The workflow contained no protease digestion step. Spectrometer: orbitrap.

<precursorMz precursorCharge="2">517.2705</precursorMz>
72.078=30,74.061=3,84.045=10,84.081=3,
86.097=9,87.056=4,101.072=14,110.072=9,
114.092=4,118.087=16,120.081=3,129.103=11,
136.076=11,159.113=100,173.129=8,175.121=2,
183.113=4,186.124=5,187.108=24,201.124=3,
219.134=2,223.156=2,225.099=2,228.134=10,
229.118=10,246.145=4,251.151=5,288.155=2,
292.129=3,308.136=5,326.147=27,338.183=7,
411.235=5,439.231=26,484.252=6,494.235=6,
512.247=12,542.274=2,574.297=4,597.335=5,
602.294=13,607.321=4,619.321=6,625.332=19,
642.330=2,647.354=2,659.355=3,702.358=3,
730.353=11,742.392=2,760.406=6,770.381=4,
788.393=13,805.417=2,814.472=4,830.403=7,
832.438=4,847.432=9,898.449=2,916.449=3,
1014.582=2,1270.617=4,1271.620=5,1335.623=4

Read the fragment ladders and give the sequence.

The 2+ precursor at m/z 517.2705 corresponds to a neutral mass of 1032.526 Da.

Series: y; read from: C-terminus; start: water plus a proton (19.018):
y1 118.087: +99.069 = V
y2 246.145: +128.058 = Q
y? 659.355: +413.210 = residues not identified by this step
y? 847.432: +188.077 = maybe G + M, or S + T; order not shown
Gap from the last y ion to MH+: 186.10 = maybe S + V; order not shown

b series | from N-terminus | start H+ (1.007):
b2 187.108: +186.101 = maybe S + V; order not shown
b3 288.155: +101.047 = T
b5 512.247: +224.092 = maybe H + S; order not shown
b6 625.332: +113.085 = L/I
b7 788.393: +163.061 = Y
b8 916.449: +128.056 = Q
MH+ - H2O - last b ion: 99.07 = V

The complement of y 659.355 lies 87.03 from b 288.155: S
The complement of y 659.355 lies 137.06 from b 512.247: H

Partial sequence: {186.101}TSHLYQV. Leu and Ile weigh the same, so both are written L.

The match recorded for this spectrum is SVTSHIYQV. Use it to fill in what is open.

The gap of 186.101 is SV, calculated 186.100.
Calculated mass 1032.524 Da; observed 1032.526 Da.

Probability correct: 99%
Matched peaks: 74.061 [imm. T], 84.045 [imm. Q-NH3], 86.097 [imm. L/I], 101.072 [imm. Q], 110.072 [imm. H], 118.087 [y_1], 136.076 [imm. Y], 159.113 [a_2], 173.129 [int VT-CO], 183.113 [int VT-H2O], 187.108 [b_2], 201.124 [int VT], 223.156 [int HI-CO], 225.099 [int SH], 228.134 [y_2-H2O], 229.118 [y_2-NH3], 246.145 [y_2], 251.151 [int HI], 288.155 [b_3], 292.129 [int YQ], 308.136 [int TSH-H2O], 326.147 [int TSH], 338.183 [int SHI], 439.231 [int TSHI], 484.252 [a_5], 494.235 [b_5-H2O], 512.247 [b_5], 542.274 [int HIYQ], 597.335 [a_6], 607.321 [b_6-H2O], 625.332 [b_6], 642.330 [y_5-NH3], 659.355 [y_5], 760.406 [a_7], 770.381 [b_7-H2O], 788.393 [b_7], 830.403 [y_7-NH3], 847.432 [y_7], 898.449 [b_8-H2O], 916.449 [b_8]